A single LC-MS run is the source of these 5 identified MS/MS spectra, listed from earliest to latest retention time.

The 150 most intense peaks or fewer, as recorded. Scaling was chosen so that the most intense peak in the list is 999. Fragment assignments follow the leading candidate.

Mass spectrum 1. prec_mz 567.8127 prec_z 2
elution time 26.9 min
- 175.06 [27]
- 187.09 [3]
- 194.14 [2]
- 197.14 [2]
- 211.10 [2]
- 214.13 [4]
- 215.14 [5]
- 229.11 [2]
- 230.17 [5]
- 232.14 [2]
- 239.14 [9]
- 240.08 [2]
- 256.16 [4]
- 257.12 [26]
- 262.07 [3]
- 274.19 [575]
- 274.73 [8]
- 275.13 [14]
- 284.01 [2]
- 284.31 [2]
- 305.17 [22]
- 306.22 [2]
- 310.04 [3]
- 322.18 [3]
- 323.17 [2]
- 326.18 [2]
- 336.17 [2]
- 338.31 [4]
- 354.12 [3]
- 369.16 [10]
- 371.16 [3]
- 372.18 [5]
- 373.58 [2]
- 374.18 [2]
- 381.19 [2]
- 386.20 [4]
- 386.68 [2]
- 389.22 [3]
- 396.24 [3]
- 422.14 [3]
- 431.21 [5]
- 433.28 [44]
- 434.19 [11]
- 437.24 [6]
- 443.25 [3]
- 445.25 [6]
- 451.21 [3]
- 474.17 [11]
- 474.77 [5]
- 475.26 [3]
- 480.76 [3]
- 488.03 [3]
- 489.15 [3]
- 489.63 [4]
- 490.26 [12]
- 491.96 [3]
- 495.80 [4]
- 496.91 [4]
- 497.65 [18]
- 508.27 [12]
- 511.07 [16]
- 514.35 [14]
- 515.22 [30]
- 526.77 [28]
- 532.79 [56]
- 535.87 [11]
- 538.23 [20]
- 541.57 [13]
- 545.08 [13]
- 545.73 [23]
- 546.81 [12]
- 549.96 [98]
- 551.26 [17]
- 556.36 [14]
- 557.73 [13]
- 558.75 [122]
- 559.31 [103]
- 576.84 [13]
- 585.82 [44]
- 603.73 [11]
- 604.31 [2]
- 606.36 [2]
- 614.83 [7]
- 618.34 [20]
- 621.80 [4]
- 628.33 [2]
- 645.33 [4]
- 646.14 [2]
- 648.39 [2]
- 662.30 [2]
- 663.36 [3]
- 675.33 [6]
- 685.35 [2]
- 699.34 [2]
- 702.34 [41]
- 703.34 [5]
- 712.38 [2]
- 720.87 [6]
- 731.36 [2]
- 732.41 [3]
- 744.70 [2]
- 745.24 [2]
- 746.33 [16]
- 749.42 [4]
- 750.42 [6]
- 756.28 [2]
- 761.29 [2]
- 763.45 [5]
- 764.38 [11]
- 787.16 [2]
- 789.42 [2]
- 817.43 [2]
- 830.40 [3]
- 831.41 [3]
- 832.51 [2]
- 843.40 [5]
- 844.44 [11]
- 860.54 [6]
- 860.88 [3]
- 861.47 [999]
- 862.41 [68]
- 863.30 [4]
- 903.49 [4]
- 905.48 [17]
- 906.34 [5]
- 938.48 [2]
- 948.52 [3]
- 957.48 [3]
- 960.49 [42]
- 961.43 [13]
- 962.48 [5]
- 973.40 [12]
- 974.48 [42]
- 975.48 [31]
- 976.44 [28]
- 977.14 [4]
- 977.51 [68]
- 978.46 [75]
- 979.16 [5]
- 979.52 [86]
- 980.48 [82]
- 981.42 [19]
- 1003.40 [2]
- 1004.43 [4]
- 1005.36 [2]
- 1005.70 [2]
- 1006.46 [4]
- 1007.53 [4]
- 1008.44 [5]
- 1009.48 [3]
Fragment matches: 175.06 is y1 +R | 274.19 is y2 +V | 702.34 is y7 | 433.28 is b1 +[+304.2071]-Q | 618.34 is b3 +GQ | 861.47 is b6 +GAD | 960.49 is b7 +V | 257.12 is y2-NH3 | 558.75 is prec-H2O²⁺ | 434.19 is b1+i | 703.34 is y7+i | 862.41 is b6+i | 961.43 is b7+i
Likeliest peptide: [+304.2071]-QGQGADVR, 99%

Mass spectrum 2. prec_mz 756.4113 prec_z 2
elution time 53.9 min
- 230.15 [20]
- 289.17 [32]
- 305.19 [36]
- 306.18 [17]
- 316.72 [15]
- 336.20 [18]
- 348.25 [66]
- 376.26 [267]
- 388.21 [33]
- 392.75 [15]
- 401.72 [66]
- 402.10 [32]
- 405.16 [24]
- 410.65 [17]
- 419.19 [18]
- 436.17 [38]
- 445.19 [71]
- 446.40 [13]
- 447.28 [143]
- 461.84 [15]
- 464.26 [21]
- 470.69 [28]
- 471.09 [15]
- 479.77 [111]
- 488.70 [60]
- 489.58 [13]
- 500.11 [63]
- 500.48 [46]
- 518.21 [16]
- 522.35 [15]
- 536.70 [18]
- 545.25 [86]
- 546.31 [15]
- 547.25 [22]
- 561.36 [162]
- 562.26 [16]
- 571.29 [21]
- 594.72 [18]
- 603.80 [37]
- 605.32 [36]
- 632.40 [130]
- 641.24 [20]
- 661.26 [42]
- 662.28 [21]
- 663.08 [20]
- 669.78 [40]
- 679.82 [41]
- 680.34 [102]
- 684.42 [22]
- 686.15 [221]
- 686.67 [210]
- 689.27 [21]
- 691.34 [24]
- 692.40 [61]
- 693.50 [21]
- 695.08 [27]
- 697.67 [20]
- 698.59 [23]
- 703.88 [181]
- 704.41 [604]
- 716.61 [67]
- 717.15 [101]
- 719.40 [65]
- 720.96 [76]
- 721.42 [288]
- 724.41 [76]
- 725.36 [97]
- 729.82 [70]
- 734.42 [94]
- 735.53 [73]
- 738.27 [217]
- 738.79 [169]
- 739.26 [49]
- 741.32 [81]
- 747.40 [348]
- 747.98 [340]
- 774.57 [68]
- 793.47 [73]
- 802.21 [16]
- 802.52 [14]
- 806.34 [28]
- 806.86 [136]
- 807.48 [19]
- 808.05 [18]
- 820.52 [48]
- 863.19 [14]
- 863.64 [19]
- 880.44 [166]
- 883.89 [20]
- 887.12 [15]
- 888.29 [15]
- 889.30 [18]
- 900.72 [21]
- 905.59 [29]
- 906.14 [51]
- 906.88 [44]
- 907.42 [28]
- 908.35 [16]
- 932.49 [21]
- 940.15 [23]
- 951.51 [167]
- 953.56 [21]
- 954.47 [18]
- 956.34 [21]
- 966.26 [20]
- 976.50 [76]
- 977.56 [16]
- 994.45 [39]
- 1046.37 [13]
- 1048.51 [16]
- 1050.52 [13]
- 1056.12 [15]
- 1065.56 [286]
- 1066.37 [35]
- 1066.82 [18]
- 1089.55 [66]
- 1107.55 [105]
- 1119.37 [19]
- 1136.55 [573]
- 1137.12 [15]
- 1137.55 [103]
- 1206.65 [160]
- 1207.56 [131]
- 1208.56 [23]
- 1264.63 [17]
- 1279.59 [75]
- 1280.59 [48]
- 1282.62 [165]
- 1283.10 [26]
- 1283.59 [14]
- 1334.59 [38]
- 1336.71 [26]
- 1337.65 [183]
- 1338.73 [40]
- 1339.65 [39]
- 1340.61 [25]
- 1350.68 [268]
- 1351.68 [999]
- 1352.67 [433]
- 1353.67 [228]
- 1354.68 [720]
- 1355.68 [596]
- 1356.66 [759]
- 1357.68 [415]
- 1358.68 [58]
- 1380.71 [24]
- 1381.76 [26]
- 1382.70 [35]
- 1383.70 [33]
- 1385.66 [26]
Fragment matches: 405.16 is y3 +VMR | 605.32 is y5 +SL | 692.40 is y6 +S | 793.47 is y7 +T | 880.44 is y8 +S | 951.51 is y9 +A | 1065.56 is y10 +N | 1136.55 is y11 +A | 376.26 is b1 +[+304.2071]-A | 447.28 is b2 +A | 561.36 is b3 +N | 632.40 is b4 +A | 719.40 is b5 +S | 820.52 is b6 +T | 907.42 is b7 +S | 994.45 is b8 +S | 1107.55 is b9 +L | 1206.65 is b10 +V | 1337.65 is b11 +M | 289.17 is y2-NH3 | 976.50 is b8-H2O | 1089.55 is b9-H2O | 348.25 is a1 | 691.34 is a5 | 747.40 is prec-H2O²⁺ | 562.26 is b3+i | 693.50 is y6+i | 908.35 is b7+i | 1066.37 is y10+i | 1207.56 is b10+i | 1338.73 is b11+i
Likeliest peptide: [+304.2071]-AANASTSSLVMR, 99%

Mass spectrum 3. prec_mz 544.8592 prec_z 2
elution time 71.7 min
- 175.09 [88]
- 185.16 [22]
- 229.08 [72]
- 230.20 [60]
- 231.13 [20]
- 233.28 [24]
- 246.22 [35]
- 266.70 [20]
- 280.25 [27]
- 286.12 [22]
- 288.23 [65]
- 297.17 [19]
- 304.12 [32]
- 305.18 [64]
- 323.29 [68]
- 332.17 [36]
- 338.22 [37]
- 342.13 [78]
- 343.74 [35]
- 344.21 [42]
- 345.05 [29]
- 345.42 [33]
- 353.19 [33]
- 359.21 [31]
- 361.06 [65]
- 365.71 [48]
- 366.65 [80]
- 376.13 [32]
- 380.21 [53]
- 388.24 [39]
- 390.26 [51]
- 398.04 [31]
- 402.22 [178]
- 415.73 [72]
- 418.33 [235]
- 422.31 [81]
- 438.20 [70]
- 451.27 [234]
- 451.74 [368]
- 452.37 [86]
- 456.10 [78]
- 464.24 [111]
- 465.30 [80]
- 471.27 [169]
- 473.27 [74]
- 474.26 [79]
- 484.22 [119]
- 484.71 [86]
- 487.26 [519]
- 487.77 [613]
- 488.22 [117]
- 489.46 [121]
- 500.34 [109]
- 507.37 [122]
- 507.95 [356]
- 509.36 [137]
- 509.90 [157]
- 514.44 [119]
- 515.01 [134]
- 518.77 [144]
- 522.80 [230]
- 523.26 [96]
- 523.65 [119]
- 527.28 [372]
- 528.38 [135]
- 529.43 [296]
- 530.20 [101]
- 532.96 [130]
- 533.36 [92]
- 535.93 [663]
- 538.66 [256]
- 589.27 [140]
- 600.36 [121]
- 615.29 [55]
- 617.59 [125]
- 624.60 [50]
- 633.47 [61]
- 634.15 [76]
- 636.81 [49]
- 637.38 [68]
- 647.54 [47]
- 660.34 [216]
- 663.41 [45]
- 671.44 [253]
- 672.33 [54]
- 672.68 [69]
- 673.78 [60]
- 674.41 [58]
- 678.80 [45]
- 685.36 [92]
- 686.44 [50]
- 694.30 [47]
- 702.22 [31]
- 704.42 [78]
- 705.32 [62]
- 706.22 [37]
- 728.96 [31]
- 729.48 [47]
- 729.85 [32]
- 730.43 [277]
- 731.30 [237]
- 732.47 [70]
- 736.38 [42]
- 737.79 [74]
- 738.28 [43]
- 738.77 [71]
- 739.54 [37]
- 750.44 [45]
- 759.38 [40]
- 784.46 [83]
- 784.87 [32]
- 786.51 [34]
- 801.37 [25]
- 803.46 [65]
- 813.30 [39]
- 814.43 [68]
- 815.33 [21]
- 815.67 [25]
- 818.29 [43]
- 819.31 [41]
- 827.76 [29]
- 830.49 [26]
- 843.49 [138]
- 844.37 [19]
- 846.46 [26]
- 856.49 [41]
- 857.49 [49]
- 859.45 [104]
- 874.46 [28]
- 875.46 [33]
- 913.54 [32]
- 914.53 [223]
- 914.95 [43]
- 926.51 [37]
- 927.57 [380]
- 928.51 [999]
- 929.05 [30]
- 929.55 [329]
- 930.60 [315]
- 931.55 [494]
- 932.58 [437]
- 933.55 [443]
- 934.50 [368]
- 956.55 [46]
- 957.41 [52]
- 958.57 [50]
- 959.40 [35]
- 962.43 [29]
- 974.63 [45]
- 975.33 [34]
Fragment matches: 175.09 is y1 +R | 246.22 is y2 +A | 359.21 is y3 +L | 529.43 is y5 +GL | 600.36 is y6 +A | 671.44 is y7 +A | 418.33 is b1 +[+304.2071]-L | 489.46 is b2 +A | 617.59 is b4 +AG | 730.43 is b5 +L | 843.49 is b6 +L | 914.53 is b7 +A | 471.27 is b2-H2O | 535.93 is prec-H2O²⁺ | 672.33 is y7+i | 844.37 is b6+i
Likeliest peptide: [+304.2071]-LAAGLLAR, 90%

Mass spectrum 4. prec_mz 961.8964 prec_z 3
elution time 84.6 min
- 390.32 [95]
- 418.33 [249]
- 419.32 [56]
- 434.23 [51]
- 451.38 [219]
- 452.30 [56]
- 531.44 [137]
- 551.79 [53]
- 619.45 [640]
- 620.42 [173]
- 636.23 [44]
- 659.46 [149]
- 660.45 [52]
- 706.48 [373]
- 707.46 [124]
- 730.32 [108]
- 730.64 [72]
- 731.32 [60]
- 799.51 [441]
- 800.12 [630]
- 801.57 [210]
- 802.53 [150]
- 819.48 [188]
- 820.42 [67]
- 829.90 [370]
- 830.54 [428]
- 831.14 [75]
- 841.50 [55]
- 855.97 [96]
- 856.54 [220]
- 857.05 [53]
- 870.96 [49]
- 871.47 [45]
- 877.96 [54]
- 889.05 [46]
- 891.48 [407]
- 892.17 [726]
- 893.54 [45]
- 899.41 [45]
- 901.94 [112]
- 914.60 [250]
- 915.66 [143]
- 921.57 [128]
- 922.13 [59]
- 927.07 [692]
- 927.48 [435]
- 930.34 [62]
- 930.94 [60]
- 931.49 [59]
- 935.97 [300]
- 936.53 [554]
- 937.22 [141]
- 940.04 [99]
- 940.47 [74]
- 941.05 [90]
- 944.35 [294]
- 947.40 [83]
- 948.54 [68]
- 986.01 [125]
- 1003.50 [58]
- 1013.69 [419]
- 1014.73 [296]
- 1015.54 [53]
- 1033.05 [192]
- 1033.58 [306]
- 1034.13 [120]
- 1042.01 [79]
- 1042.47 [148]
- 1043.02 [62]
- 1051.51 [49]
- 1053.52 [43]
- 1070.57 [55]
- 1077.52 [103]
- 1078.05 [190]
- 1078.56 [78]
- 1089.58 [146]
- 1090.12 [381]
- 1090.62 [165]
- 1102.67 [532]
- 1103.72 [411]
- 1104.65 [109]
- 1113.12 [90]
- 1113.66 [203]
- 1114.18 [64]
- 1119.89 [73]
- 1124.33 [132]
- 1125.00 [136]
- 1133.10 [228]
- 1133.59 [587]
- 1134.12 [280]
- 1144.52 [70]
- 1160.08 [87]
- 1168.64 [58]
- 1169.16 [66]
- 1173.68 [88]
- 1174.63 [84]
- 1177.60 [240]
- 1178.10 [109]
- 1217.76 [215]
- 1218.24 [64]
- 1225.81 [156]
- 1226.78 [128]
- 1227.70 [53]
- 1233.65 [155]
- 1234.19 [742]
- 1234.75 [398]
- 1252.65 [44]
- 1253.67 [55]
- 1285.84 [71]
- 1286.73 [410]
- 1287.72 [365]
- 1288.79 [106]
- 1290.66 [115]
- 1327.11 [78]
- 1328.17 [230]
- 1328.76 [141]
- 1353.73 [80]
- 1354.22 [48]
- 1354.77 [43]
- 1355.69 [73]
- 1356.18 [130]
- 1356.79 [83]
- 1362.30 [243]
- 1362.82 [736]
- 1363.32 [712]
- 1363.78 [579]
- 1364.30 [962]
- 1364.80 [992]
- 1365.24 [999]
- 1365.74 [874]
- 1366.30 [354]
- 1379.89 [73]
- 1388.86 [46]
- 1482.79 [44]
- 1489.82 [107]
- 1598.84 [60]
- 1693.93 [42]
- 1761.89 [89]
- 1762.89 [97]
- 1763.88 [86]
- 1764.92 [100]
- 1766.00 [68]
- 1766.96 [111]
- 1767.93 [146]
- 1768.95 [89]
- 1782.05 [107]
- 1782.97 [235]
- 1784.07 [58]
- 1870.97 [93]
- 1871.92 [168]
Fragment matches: 451.38 is y1 +K[+304.2071] | 619.45 is y3 +PA | 706.48 is y4 +S | 819.48 is y5 +L | 1102.67 is y8 +PGE | 1173.68 is y9 +A | 1286.73 is y10 +L | 829.90 is y13²⁺ +RTD | 1870.97 is y15 +PD | 935.97 is y15²⁺ | 1077.52 is y18²⁺ +ALV | 1113.12 is y19²⁺ +A | 1234.19 is y21²⁺ +IQ | 418.33 is b1 +[+304.2071]-I | 531.44 is b2 +I | 659.46 is b3 +Q | 730.64 is b4 +A | 801.57 is b5 +A | 914.60 is b6 +L | 1013.69 is b7 +V | 1225.81 is b9 +PD | 1482.79 is b11 +RT | 799.51 is b12²⁺ +D | 855.97 is b13²⁺ +L | 1782.05 is b14 +A | 891.48 is b14²⁺ | 940.04 is b15²⁺ +P | 1033.58 is b17²⁺ +GE | 1090.12 is b18²⁺ +L | 1133.59 is b19²⁺ +S | 1364.80 is b10-NH3 | 1124.33 is b19-H2O²⁺ | 390.32 is a1 | 419.32 is b1+i | 452.30 is y1+i | 620.42 is y3+i | 660.45 is b3+i | 707.46 is y4+i | 820.42 is y5+i | 915.66 is b6+i | 1014.73 is b7+i | 1103.72 is y8+i | 1226.78 is b9+i | 1287.72 is y10+i
Likeliest peptide: [+304.2071]-IIQAALVPDRTDLAPGELSPAK[+304.2071], 99%

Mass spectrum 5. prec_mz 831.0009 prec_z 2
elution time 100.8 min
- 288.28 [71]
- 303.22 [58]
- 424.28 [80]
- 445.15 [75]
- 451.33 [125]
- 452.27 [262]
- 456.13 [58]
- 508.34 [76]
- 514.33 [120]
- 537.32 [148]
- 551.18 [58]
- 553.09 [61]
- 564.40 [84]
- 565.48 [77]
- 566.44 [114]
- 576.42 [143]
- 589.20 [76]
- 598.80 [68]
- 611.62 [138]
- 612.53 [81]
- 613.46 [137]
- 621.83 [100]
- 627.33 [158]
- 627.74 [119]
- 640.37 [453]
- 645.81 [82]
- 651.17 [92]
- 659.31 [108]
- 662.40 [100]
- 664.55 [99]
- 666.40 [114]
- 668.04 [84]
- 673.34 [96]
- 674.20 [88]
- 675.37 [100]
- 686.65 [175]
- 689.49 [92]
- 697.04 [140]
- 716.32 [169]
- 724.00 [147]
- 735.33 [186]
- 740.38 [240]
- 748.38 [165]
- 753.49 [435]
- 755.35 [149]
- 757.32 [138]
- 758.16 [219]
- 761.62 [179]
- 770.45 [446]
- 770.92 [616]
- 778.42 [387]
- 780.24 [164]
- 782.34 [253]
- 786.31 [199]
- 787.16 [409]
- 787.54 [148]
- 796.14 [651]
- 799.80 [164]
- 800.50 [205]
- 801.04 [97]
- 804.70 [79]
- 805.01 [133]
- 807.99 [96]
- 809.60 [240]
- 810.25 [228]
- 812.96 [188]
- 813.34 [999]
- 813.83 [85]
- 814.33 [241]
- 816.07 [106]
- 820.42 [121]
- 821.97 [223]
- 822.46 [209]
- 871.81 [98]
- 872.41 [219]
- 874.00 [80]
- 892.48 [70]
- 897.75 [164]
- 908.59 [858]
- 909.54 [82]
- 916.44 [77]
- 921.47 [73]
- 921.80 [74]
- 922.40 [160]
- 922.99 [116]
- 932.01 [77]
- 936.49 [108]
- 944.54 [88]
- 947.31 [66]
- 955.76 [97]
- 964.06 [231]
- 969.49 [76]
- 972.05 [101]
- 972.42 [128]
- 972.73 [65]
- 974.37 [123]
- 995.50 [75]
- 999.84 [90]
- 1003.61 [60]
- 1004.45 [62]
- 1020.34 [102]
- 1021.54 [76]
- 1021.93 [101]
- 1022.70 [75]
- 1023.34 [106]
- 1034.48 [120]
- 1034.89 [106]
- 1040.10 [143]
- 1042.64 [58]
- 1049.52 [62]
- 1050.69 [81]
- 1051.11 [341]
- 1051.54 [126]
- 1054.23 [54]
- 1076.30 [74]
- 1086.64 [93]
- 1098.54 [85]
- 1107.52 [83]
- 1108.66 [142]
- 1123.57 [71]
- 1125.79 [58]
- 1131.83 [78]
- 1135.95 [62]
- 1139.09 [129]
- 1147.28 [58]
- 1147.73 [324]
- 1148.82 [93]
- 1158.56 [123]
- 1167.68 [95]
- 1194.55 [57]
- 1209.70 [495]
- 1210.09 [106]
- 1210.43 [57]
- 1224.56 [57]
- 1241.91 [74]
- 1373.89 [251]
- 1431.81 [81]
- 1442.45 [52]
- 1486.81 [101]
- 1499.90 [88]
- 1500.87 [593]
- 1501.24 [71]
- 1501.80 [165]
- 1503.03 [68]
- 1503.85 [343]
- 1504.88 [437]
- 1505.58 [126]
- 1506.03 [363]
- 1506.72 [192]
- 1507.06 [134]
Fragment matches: 288.28 is y2 +LR | 514.33 is y4 +PE | 627.33 is y5 +L | 740.38 is y6 +I | 908.59 is y8 +PA | 1108.66 is y10 +SL | 1209.70 is y11 +T | 452.27 is b1 +[+304.2071]-F | 640.37 is b3 +TS | 753.49 is b4 +L | 921.47 is b6 +PA | 1147.73 is b8 +IL | 1373.89 is b10 +PE | 1486.81 is b11 +L | 1003.61 is y9-H2O | 424.28 is a1 | 821.97 is prec-H2O²⁺ | 909.54 is y8+i | 1148.82 is b8+i
Likeliest peptide: [+304.2071]-FTSLPAILPELR, 99%

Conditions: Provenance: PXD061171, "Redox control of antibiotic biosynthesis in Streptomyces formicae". Organism(s): Streptomyces formicae. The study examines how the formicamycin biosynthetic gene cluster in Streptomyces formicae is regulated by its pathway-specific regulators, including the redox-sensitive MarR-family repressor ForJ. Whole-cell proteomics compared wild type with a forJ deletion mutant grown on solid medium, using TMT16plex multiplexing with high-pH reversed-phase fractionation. Protease used: trypsin. Instrument = Orbitrap Eclipse; fragmentation = CID. Fragments were measured at unit resolution, so match them within 0.5 m/z.